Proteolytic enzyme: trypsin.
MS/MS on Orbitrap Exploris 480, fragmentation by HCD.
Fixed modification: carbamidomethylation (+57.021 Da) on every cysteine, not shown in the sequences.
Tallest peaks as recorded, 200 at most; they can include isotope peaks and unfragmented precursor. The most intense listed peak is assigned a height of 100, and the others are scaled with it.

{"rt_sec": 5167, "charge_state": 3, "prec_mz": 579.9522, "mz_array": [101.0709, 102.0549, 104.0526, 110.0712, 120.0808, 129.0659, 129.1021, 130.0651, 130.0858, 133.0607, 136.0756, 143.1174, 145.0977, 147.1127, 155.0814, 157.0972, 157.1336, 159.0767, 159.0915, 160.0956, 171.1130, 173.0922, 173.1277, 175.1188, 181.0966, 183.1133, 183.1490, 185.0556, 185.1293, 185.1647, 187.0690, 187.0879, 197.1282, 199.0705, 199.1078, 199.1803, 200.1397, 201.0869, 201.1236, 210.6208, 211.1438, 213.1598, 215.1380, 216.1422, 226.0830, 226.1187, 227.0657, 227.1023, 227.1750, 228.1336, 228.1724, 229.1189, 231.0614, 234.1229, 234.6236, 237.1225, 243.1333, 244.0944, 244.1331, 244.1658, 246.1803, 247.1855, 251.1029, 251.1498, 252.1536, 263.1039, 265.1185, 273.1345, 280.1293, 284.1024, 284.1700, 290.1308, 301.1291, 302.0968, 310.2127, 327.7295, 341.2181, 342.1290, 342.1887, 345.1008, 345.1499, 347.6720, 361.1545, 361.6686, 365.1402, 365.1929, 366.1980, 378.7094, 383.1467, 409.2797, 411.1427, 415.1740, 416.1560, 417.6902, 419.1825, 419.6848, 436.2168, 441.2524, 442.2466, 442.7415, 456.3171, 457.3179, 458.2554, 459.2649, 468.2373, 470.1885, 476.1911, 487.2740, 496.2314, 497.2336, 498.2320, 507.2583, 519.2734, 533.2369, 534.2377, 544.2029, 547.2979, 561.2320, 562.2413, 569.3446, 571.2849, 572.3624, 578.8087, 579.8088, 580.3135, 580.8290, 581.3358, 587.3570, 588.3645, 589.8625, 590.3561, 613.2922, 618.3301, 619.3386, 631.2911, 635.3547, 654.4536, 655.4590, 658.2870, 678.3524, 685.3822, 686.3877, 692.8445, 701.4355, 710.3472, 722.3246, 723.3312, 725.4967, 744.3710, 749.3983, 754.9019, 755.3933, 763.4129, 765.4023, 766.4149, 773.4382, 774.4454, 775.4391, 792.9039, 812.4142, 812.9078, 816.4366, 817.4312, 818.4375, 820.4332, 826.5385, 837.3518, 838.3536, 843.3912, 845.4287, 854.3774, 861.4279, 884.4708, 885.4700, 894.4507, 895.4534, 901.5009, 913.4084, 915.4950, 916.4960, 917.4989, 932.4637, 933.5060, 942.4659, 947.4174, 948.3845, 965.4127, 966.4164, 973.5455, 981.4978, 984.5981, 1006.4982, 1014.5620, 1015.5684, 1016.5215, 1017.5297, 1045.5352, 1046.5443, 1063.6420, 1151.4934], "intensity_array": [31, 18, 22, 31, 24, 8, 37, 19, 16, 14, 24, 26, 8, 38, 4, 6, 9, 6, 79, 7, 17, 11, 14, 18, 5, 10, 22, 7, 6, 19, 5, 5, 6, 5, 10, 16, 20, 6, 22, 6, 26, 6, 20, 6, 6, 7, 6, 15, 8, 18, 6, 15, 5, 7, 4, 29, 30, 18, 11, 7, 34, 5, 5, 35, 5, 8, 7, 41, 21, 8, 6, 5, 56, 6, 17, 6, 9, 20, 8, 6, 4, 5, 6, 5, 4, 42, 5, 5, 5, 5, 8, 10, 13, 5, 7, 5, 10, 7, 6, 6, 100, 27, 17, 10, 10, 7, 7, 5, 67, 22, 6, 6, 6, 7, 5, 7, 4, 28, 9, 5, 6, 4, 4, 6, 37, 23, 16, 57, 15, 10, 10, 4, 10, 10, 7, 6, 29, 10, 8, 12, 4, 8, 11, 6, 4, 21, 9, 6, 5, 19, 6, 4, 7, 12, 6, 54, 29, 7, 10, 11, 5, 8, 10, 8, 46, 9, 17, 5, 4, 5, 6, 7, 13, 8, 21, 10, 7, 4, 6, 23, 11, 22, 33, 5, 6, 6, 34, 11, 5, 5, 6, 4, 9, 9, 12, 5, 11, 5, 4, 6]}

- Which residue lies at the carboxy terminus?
  Lysine [K].

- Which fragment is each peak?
  147.1127: y(1) +K, 246.1803: y(2) +V, 456.3171: y(4) +PI, 587.3570: y(5) +M, 773.4382: y(6) +W, 901.5009: y(7) +Q, 1016.5215: y(8) +D, 251.1498: b(2) +LH, 365.1929: b(3) +N, 496.2314: b(4) +M, 722.3246: b(6) +PE, 361.6686: b(6)^2, 837.3518: b(7) +D, 419.1825: b(7)^2, 965.4127: b(8) +Q, 1151.4934: b(9) +W, 129.1021: y(1)-H2O, 130.0858: y(1)-NH3, 228.1724: y(2)-H2O, 378.7094: y(6)-NH3^2, 884.4708: y(7)-NH3, 442.7415: y(7)-NH3^2, 613.2922: y(10)-NH3^2, 948.3845: b(8)-NH3, 468.2373: a(4), 310.2127: PIV internal, 342.1290: PED internal, 383.1467: HNM internal, 441.2524: MPIV internal, 470.1885: PEDQ internal, 101.0709: immonium Q, 102.0549: immonium E, 104.0526: immonium M, 110.0712: immonium H, 159.0915: immonium W, 160.0956: immonium W+i, 247.1855: y(2)+i, 252.1536: b(2)+i, 366.1980: b(3)+i, 419.6848: b(7)^2+i, 457.3179: y(4)+i, 497.2336: b(4)+i, 498.2320: b(4)+2i, 588.3645: y(5)+i, 723.3312: b(6)+i, 774.4454: y(6)+i, 838.3536: b(7)+i, 885.4700: y(7)-NH3+i, 966.4164: b(8)+i, 1017.5297: y(8)+i

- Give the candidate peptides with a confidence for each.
  LHNMPEDQWMPIVK (confidence 99%)
Probable second peptide in the scan: AEM(ox)NVPPSATAPLVVVK (3+, m/z 580.32): 201.0869: b(2), 561.2320: b(5), 654.4536: y(6), 658.2870: b(6), 826.5385: y(8), 913.4084: b(9)